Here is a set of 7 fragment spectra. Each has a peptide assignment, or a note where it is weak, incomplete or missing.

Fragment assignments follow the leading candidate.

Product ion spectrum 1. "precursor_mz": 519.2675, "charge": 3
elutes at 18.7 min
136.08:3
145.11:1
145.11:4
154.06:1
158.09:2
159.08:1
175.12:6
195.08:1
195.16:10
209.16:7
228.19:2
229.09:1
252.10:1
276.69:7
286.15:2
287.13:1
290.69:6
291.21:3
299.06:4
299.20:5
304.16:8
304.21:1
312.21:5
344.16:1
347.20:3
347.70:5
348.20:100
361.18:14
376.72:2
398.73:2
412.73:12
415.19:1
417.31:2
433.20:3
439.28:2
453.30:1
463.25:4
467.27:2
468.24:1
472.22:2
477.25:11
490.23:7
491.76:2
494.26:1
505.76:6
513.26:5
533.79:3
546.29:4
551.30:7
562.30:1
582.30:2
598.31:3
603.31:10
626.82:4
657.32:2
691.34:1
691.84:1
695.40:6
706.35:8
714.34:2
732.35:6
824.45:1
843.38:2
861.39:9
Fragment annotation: 175.12 [y1+]; 304.16 [y2+]; 490.23 [y3+]; 603.31 [y4+]; 732.35 [y5+]; 861.39 [y6+]; 417.31 [b1+]; 209.16 [b1++]; 290.69 [b2++]; 695.40 [b3+]; 348.20 [b3++]; 824.45 [b4+]; 412.73 [b4++]; 477.25 [b5++]; 533.79 [b6++]; 626.82 [b7++]; 691.34 [b8++]; 158.09 [y1-NH3+]; 286.15 [y2-H2O+]; 287.13 [y2-NH3+]; 472.22 [y3-H2O+]; 714.34 [y5-H2O+]; 843.38 [y6-H2O+]; 468.24 [b5-H2O++]; 513.26 [parent-H2O+++]; 136.08 [immonium Y]; 691.84 [b8++ M+1]
Leading candidate: (itraq4)-K(itraq4)YDEELE(cam)ER
Estimated probability: 0.30
Alternatives: (itraq4)-K(itraq4)YDEELEE(cam)R (0.25); (itraq4)-K(itraq4)YDEE(cam)LEER (0.20)
The fragments leave the site open.

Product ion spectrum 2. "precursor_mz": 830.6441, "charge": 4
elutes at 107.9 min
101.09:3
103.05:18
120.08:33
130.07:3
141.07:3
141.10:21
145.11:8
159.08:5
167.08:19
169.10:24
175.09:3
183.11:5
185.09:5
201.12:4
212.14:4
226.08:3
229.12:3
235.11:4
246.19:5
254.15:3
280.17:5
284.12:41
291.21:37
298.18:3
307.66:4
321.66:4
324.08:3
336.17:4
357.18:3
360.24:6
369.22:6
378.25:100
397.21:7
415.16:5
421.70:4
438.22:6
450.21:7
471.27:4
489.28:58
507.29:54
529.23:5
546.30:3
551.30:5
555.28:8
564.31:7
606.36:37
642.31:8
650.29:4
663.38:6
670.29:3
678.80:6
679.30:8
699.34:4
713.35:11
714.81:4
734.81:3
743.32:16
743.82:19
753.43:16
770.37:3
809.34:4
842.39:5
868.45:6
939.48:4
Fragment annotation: 291.21 [y1+]; 378.25 [y2+]; 507.29 [y3+]; 254.15 [y3++]; 606.36 [y4+]; 753.43 [y5+]; 868.45 [y6+]; 939.48 [y7+]; 529.23 [b3+]; 642.31 [b4+]; 321.66 [b4++]; 713.35 [b5+]; 357.18 [b5++]; 842.39 [b6+]; 421.70 [b6++]; 678.80 [b10++]; 743.32 [b11++]; 360.24 [y2-H2O+]; 489.28 [y3-H2O+]; 670.29 [b10-NH3++]; 734.81 [b11-NH3++]; 141.10 [internal PA-CO]; 167.08 [internal PS-H2O]; 169.10 [internal PA]; 183.11 [internal SL-H2O]; 185.09 [internal PS]; 201.12 [internal SL]; 229.12 [internal EV]; 280.17 [internal LPS-H2O]; 284.12 [internal PAD]; 298.18 [internal LPS]; 369.22 [internal PSLA]; 397.21 [internal PADL]; 415.16 [internal MPAD]; 555.28 [internal PSLAAD]; 120.08 [immonium F]; 145.11 [tag ion]; 679.30 [b10++ M+1]; 743.82 [b11++ M+1]
Leading candidate: (itraq4)-SHC(cam)IAEVE(cam)NDEMPADLPSLAADFVESK(itraq4)
Estimated probability: 0.30
Alternatives: (itraq4)-SHC(cam)IAEVENDE(cam)MPADLPSLAADFVESK(itraq4) (0.25); (itraq4)-SHC(cam)IAEVEND(cam)EMPADLPSLAADFVESK(itraq4) (0.10)
The fragments leave the site open.

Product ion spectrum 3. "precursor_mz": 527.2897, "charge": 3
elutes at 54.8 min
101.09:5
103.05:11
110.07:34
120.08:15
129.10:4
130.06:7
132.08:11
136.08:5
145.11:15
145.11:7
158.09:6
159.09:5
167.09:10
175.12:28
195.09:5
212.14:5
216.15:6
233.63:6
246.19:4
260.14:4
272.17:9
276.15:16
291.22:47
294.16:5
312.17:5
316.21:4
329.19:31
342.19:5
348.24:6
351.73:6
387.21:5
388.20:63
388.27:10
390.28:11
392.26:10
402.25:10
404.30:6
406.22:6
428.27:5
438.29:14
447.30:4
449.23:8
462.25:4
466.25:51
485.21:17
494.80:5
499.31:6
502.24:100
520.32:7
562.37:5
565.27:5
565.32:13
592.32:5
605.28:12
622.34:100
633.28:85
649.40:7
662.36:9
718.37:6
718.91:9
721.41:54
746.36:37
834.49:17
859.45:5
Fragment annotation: 175.12 [y1+]; 272.17 [y2+]; 329.19 [y3+]; 466.25 [y4+]; 233.63 [y4++]; 565.32 [y5+]; 622.34 [y6+]; 721.41 [y7+]; 834.49 [y8+]; 388.20 [b3+]; 502.24 [b4+]; 633.28 [b5+]; 746.36 [b6+]; 859.45 [b7+]; 158.09 [y1-NH3+]; 312.17 [y3-NH3+]; 449.23 [y4-NH3+]; 485.21 [b4-NH3+]; 605.28 [a5+]; 718.37 [a6+]; 167.09 [internal HG-CO]; 195.09 [internal HG]; 294.16 [internal GVH]; 110.07 [immonium H]; 145.11 [tag ion]
Leading candidate: (itraq4)-AGN(deam)NMLLVGVHGPR
Estimated probability: 0.70
Alternatives: (itraq4)-AGNN(deam)MLLVGVHGPR (0.25)
The fragments leave the site open.

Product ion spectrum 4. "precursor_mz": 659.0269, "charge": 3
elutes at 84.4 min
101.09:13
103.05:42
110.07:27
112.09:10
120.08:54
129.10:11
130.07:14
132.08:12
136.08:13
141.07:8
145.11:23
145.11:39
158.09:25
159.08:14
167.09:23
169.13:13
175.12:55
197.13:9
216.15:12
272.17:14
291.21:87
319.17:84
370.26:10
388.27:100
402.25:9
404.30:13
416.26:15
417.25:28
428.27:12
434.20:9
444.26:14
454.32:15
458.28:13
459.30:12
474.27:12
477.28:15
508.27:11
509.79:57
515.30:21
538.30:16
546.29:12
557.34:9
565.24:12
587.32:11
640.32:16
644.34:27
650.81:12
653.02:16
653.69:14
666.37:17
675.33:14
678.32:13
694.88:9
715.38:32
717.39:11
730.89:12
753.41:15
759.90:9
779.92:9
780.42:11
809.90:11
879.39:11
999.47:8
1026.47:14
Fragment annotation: 175.12 [y1+]; 417.25 [y3+]; 546.29 [y4+]; 675.33 [y5+]; 474.27 [y6++]; 509.79 [y7++]; 666.37 [y10++]; 730.89 [y11++]; 515.30 [b3+]; 644.34 [b4+]; 715.38 [b5+]; 779.92 [b11++]; 158.09 [y1-NH3+]; 653.02 [parent-H2O+++]; 112.09 [immonium R-NH3]; 780.42 [b11++ M+1]
Leading candidate: (itraq4)-ALE(cam)EALEAK(itraq4)EELER
Estimated probability: 0.60
Alternatives: (itraq4)-ALEE(cam)ALEAK(itraq4)EELER (0.10)
The fragments leave the site open.

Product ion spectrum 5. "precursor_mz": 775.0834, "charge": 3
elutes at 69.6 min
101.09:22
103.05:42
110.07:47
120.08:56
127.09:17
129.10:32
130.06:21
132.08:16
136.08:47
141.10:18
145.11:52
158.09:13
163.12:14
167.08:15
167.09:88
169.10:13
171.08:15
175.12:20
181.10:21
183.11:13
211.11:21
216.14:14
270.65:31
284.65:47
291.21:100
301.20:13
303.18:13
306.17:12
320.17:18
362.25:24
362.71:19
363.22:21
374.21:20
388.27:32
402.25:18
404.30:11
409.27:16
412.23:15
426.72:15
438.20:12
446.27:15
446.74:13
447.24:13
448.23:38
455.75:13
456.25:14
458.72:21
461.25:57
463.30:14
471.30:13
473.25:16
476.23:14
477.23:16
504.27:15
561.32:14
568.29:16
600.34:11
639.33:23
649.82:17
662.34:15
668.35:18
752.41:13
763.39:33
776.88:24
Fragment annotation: 175.12 [y1+]; 446.27 [y4+]; 662.34 [y6+]; 763.39 [y7+]; 216.14 [b1+]; 303.18 [b2+]; 374.21 [b3+]; 568.29 [b4+]; 284.65 [b4++]; 639.33 [b5+]; 320.17 [b5++]; 752.41 [b6+]; 455.75 [b8++]; 504.27 [b9++]; 158.09 [y1-NH3+]; 446.74 [b8-H2O++]; 110.07 [immonium H]; 145.11 [tag ion]; 447.24 [b8-H2O++ M+1]; 456.25 [b8++ M+1]
Leading candidate: (itraq4)-ASAH(cam)AITGPPTELITSEVTAR
Estimated probability: 0.90

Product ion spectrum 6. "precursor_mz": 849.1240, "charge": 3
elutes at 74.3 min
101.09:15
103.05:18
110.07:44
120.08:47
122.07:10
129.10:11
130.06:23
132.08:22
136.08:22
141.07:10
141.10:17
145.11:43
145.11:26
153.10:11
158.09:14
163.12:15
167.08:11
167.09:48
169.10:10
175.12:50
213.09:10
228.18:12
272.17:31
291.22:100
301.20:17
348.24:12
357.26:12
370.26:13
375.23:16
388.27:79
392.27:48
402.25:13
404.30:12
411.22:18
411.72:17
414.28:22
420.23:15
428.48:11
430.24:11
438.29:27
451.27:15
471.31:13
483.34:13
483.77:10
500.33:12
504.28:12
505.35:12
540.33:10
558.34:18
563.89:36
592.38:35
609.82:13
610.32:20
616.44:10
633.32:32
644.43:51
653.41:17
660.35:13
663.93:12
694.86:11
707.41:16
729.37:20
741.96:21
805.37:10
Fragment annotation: 291.22 [y1+]; 392.27 [y2+]; 505.35 [y3+]; 592.38 [y4+]; 707.41 [y5+]; 357.26 [b2+]; 558.34 [b4+]; 420.23 [b6++]; 609.82 [b9++]; 660.35 [b10++]; 375.23 [y2-NH3+]; 540.33 [b4-H2O+]; 411.22 [b6-H2O++]; 411.72 [b6-NH3++]; 694.86 [b11-H2O++]; 110.07 [immonium H]; 120.08 [immonium F]; 610.32 [b9++ M+1]
Leading candidate: (itraq4)-LVSNH(cam)SLHETSSVFVDSLTK(itraq4)
Estimated probability: 0.65
Alternatives: (itraq4)-LVSNHSLH(cam)ETSSVFVDSLTK(itraq4) (0.05)
The fragments leave the site open.

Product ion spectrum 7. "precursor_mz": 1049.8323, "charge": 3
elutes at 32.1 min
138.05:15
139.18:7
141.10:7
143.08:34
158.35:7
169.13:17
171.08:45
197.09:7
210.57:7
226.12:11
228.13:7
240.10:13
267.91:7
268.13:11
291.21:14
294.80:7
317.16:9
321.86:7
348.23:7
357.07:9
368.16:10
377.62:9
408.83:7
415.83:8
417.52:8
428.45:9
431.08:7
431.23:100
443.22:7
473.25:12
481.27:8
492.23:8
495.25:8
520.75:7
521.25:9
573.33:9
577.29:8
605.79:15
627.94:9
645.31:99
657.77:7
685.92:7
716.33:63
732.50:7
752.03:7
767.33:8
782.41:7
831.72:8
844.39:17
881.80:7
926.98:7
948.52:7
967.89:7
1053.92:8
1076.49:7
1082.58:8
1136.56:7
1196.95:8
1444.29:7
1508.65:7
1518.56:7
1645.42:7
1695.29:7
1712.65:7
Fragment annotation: 431.23 [y4+]; 716.33 [y7+]; 844.39 [y9+]; 605.79 [y13++]; 317.16 [b2+]; 473.25 [b3+]; 645.31 [b5+]; 492.23 [b9++]; 520.75 [b10++]; 577.29 [b11++]; 143.08 [internal P(ox)G-CO]; 171.08 [internal P(ox)G]; 226.12 [internal GPA]; 228.13 [internal VGA]; 268.13 [internal P(ox)GP]; 495.25 [internal P(ox)GPVGA]
Leading candidate: (itraq4)-GDRGDP(ox)GPAGLP(ox)GSQGAP(ox)GTP(ox)GPVGAP(ox)GDAGQR
Estimated probability: 0.25
Alternatives: (itraq4)-GDRGDP(ox)GPAGLP(ox)GSQGAP(ox)GTPGP(ox)VGAP(ox)GDAGQR (0.05)
The fragments leave the site open.

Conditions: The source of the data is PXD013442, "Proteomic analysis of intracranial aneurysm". Sample: Homo sapiens. The sample: material: brain vessel tissue; groups in itraq mix: control and three intracranial aneurysm subgroups (pooled). Proteolysis was carried out with trypsin. Acquisition: HCD on LTQ Orbitrap.